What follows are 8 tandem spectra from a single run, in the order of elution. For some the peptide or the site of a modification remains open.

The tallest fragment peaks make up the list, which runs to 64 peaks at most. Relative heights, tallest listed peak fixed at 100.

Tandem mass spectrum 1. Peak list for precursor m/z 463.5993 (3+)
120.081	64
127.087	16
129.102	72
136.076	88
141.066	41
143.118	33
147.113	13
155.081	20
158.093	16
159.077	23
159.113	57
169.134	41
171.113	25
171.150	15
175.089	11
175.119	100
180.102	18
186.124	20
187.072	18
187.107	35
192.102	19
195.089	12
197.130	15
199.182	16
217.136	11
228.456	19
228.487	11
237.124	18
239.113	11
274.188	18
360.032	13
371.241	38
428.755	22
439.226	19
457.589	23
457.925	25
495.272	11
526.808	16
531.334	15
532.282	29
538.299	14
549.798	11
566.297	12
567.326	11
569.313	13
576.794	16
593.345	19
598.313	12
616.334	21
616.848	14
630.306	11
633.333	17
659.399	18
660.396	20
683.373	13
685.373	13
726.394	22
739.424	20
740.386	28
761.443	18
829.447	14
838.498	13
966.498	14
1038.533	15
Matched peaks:
mz,ion
175.119,y1 +R
274.188,y2 +V
428.755,y7²⁺
616.334,y10²⁺ +FVE
532.282,b4
158.093,y1-NH3
237.124,y4-NH3²⁺
726.394,y6-NH3
838.498,y7-H2O
457.589,prec-NH3³⁺
120.081,immonium F
457.925,prec-NH3³⁺ 13C
First choice: RFVEIPRESVR with an M+1 precursor
Confidence in the match: 50%
Other possibilities: none of these [50%]

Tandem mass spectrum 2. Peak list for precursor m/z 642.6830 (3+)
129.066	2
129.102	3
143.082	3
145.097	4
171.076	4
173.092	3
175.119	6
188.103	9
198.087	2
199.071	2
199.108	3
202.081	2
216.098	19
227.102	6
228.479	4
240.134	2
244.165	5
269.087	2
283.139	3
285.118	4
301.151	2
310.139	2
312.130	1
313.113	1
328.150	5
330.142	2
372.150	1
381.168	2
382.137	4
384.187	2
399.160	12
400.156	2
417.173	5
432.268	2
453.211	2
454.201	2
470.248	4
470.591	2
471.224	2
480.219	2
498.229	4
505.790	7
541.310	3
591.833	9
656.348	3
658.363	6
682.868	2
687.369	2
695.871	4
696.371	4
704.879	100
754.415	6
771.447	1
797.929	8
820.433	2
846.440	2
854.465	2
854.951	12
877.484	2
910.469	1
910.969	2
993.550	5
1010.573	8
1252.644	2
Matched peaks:
mz,ion
244.165,y2 +PK
687.369,y6
820.433,y14²⁺
173.092,b2 +TA
129.102,y1-H2O
145.097,a2
First choice: TALLDRKPEDVDTVQPK with an M+1 precursor
Confidence in the match: 45%
Other possibilities: none of these [55%]

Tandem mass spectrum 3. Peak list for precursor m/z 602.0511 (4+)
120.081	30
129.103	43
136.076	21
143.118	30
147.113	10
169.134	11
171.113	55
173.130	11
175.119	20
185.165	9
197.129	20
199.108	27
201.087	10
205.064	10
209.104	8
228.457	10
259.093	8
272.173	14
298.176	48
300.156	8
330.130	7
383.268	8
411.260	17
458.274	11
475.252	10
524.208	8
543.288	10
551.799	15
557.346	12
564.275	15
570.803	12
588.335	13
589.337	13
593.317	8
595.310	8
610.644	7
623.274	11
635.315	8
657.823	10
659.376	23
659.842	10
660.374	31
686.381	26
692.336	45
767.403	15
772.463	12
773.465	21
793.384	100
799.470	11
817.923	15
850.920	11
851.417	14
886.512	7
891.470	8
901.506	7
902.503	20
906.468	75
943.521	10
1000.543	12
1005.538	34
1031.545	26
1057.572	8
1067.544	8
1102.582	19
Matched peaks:
mz,ion
175.119,y1 +R
595.310,y9²⁺
659.842,y10²⁺ +E
767.403,y12²⁺ +SK
817.923,y13²⁺ +T
891.470,y14²⁺ +F
209.104,b2 +HA
524.208,b5 +GEE
623.274,b6 +V
120.081,immonium F
First choice: HAGEEVFTSKEEANFFIHRR with an M+1 precursor
Confidence in the match: 90%
PTMs: none
Source protein: Transmembrane gamma-carboxyglutamic acid protein 4 (PRRG4, Q9BZD6)

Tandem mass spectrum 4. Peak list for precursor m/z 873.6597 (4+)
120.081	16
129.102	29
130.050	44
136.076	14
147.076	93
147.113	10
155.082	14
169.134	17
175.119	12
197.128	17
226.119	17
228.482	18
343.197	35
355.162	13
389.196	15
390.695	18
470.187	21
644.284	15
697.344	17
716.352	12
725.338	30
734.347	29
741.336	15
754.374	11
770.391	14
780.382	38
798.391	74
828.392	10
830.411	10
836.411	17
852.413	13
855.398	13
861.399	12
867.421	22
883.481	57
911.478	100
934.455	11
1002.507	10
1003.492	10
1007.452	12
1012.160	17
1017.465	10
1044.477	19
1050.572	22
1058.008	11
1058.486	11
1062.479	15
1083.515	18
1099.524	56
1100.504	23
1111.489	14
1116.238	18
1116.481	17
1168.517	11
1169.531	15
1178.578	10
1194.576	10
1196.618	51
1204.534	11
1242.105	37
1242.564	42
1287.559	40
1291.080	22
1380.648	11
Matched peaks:
mz,ion
147.076,y1 +Q
343.197,y3 +PV
1002.507,y9
1196.618,y11 +PP
1242.564,y23²⁺
1291.080,y24²⁺ +P
389.196,b3 +RMT
697.344,b7
798.391,b8 +T
911.478,b9 +L
1380.648,b14
1058.008,b21²⁺
130.050,y1-NH3
780.382,b8-H2O
390.695,b8-H2O²⁺
1099.524,b22-H3PO4²⁺
883.481,a9
155.082,int(PG)
169.134,int(PV-CO)
197.128,int(PV)
226.119,int(PGA)
355.162,int(PGAE)
470.187,int(PGAED)
136.076,immonium Y
First choice: RMTPPGGTLPGAEDVYGGSRDT(+79.97)PPHHGVQTPVQ
Confidence in the match: 65%
Other possibilities: RMTPPGGTLPGAEDVY(+79.97)GGSRDTPPHHGVQTPVQ [10%]; RMTPPGGTLPGAEDVYGGS(+79.97)RDTPPHHGVQTPVQ [10%]; none of these [15%]
The site of the modification is ambiguous.
Source protein: POU domain, class 3, transcription factor 2 (POU3F2, P20265)

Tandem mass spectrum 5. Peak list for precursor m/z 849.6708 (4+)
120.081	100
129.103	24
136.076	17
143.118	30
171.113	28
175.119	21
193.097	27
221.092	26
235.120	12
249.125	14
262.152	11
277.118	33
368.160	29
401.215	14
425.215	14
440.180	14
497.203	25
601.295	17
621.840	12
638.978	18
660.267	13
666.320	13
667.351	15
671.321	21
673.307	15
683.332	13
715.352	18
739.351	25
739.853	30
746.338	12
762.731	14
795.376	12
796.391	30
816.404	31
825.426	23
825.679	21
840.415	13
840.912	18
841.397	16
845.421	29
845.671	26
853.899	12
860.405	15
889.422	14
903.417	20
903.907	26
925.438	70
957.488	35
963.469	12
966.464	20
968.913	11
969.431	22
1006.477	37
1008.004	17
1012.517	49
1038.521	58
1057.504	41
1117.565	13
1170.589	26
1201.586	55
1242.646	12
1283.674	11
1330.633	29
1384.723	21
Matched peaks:
mz,ion
175.119,y1 +R
1012.517,y10
853.899,y16²⁺
889.422,y17²⁺ +A
1006.477,y19²⁺ +PH
671.321,y19³⁺
249.125,b4²⁺
715.352,b6 +AF
816.404,b7 +T
1057.504,b10 +PSG
1170.589,b11 +I
1283.674,b12 +L
1384.723,b13 +T
957.488,y19-H3PO4²⁺
1008.004,y20-H3PO4²⁺
845.421,prec-NH3⁴⁺
601.295,int(PAFTPS)
120.081,immonium F
845.671,prec-NH3⁴⁺ 13C
First choice: RDQPAFTPSGILTPHALGSRNS(+79.97)PGSQVASNPR
Confidence in the match: 65%
Other possibilities: RDQPAFTPSGILTPHALGS(+79.97)RNSPGSQVASNPR [20%]; none of these [15%]
The site of the modification is ambiguous.
Source protein: 5'-3' exoribonuclease 2 (XRN2, Q9H0D6)

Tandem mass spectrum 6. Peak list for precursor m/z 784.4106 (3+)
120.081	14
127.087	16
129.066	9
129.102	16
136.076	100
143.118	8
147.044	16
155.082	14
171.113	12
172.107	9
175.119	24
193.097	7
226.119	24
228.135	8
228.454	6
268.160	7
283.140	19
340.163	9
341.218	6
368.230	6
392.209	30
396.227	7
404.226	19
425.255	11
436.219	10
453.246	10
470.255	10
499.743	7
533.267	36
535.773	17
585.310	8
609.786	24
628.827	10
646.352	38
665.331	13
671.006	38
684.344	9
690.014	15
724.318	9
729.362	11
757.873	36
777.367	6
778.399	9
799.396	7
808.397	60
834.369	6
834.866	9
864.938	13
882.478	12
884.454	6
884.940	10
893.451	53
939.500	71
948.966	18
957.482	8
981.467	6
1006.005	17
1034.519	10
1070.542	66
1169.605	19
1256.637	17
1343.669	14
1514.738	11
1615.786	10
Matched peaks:
mz,ion
175.119,y1 +R
729.362,y11²⁺
1514.738,y12 +G
757.873,y12²⁺
1615.786,y13 +T
808.397,y13²⁺
864.938,y14²⁺ +I
585.310,y4-H2O
799.396,y13-H2O²⁺
778.399,prec-H2O³⁺
120.081,immonium F
First choice: LPVPESITGFARLTVS(+79.97)EWLR
Confidence in the match: 50%
Other possibilities: LPVPESITGFARLT(+79.97)VSEWLR [10%]; none of these [40%]
The site of the modification is ambiguous.

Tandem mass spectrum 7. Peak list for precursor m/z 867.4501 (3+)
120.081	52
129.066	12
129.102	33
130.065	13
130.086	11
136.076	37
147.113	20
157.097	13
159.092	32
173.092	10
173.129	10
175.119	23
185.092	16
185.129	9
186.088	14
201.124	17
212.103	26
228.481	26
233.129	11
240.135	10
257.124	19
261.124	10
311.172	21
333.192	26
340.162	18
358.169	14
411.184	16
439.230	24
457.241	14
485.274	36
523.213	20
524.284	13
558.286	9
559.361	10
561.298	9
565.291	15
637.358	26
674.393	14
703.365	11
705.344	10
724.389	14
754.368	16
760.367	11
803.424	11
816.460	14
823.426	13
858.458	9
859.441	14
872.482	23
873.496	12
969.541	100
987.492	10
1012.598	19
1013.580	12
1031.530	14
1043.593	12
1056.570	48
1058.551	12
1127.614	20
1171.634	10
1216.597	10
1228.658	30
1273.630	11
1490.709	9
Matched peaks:
mz,ion
147.113,y1 +K
333.192,y2 +W
559.361,y4 +LI
674.393,y5 +D
872.482,y7 +PT
969.541,y8 +P
485.274,y8²⁺
1056.570,y9 +S
1127.614,y10 +A
1228.658,y11 +T
129.066,b2 +AG
257.124,b3 +Q
358.169,b4 +T
457.241,b5 +V
558.286,b6 +T
1216.597,b12
1273.630,b13 +G
129.102,y1-H2O
130.086,y1-NH3
340.162,b4-H2O
439.230,b5-H2O
157.097,int(GV)
173.092,int(TA)
173.129,int(TV-CO)
185.092,int(SP)
186.088,int(GQ)
201.124,int(TV)
637.358,int(PPTDLI)
159.092,immonium W
First choice: AGQTVTIW(+31.99)AANAGVTASPPTDLIWK
Confidence in the match: 60%
Other possibilities: none of these [40%]

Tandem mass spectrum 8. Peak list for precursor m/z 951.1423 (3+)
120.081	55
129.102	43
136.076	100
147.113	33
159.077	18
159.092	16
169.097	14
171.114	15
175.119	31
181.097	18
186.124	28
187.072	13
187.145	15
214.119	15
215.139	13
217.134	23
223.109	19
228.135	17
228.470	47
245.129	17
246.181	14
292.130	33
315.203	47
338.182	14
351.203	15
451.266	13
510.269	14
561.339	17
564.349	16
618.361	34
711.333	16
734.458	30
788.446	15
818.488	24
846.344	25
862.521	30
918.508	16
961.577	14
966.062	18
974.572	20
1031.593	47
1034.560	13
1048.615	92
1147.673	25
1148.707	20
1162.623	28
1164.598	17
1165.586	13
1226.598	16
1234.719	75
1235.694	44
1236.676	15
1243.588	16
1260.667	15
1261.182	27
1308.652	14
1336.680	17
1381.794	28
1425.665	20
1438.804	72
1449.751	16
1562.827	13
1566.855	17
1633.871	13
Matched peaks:
mz,ion
147.113,y1 +K
246.181,y2 +V
561.339,y5 +PAF
618.361,y6 +G
818.488,y8 +SL
974.572,y10 +GV
1031.593,y11 +G
1162.623,y12 +M
846.344,b8
129.102,y1-H2O
1308.652,y26-H2O²⁺
120.081,immonium F
First choice: QSDLGESEPSNVTETLMGGVSLGPAFVK with an M+2 precursor
Confidence in the match: 85%
Other possibilities: none of these [15%]
PTMs: none
Source protein: Zinc finger and SCAN domain-containing protein 22 (ZSCAN22, P10073)

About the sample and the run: Sample species: Homo sapiens. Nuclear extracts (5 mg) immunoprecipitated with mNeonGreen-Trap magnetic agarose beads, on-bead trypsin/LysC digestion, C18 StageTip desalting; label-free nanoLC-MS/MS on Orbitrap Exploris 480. Conditions of this sample: strain: HEK-293T; material: nuclear extract; extract: mNeonGreen-Trap immunoprecipitation. Protease used: trypsin. Instrument: Orbitrap Exploris 480 (fragmentation by HCD).